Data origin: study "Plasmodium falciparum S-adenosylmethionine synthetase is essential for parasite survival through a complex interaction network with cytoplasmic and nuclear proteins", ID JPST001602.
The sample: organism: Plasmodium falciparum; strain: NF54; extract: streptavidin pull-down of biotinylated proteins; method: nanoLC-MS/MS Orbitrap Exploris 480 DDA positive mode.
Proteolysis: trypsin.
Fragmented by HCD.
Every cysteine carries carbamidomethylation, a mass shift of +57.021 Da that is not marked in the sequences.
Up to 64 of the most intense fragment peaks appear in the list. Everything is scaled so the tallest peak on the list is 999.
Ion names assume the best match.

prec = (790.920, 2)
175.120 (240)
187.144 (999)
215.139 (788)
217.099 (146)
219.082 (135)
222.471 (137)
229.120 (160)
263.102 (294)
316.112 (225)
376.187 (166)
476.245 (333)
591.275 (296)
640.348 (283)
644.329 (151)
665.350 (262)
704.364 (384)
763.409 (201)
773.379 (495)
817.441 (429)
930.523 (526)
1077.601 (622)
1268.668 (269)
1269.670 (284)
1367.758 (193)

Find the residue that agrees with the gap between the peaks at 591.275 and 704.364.
A difference of 113.089 is observed; it matches leucine or isoleucine (L/I), residue mass 113.084.

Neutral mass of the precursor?
Result 1579.825 Da; calc: (m/z − 1.00728) × 2.

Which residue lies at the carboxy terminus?
R, arginine.

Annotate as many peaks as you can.
175.120 y(1); 229.120 DL internal; 263.102 b(2); 376.187 b(3); 476.245 y(4); 591.275 y(5); 704.364 y(6); 817.441 y(7); 930.523 y(8); 1077.601 y(9)

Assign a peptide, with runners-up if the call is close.
FDLQFLLLDVSDR (99%)

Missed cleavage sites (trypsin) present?
None present.

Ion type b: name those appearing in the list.
b2 and b3.

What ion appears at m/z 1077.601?
m/z 1077.601 represents y(9), namely the last 9 residues (FLLLDVSDR), charge 1+.

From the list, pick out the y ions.
y1, y4, y5, y6, y7, y8 and y9.